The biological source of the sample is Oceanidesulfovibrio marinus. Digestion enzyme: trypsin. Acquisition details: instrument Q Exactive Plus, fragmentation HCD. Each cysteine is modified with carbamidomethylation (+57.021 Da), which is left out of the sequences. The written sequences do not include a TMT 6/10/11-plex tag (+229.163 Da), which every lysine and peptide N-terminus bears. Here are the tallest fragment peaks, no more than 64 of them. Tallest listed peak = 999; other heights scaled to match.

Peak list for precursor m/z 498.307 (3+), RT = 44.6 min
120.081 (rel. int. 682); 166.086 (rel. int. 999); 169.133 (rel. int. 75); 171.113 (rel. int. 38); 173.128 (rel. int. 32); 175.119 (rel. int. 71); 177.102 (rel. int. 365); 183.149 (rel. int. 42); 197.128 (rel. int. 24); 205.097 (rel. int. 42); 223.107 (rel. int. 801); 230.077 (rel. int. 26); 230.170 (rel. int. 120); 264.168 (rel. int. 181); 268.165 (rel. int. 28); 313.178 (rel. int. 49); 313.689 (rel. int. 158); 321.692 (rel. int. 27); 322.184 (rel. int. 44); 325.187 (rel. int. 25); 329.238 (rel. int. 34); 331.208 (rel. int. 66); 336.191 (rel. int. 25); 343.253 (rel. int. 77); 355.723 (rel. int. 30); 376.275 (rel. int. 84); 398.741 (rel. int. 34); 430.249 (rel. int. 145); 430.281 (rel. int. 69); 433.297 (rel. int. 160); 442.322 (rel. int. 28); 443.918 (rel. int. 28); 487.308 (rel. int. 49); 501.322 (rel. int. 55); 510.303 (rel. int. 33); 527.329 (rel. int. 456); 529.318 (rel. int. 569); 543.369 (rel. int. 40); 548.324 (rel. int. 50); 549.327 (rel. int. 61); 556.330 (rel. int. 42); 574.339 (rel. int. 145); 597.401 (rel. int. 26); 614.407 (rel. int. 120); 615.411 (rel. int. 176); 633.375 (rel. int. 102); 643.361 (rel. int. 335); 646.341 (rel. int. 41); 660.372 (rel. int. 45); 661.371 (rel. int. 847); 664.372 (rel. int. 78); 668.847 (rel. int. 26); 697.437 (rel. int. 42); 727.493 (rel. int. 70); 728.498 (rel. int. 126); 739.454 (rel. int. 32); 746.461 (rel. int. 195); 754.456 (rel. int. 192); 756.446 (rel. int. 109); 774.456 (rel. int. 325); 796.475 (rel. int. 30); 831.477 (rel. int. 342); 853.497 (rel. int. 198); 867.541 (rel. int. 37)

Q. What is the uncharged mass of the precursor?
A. 1491.899 Da, i.e. (m/z − 1.00728) × 3.

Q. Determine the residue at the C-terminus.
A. Arginine [R].

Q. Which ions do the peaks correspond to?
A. 175.119: y1, 331.208: y3, 430.281: y4, 527.329: y5, 264.168: y5²⁺, 697.437: y7, 754.456: y8, 867.541: y9, 430.249: b2, 529.318: b3, 739.454: b5, 796.475: b6, 853.497: b7, 510.303: y5-NH3, 501.322: a3, 268.165: internal PLG, 325.187: internal PLGG, 230.170: whole tag

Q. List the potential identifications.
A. AEVPLGGLPVGVR
Reliability: 0.99

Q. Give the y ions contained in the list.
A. y1, y3, y4, y5, y7, y8 and y9.

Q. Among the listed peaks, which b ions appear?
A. b2, b3, b5, b6 and b7.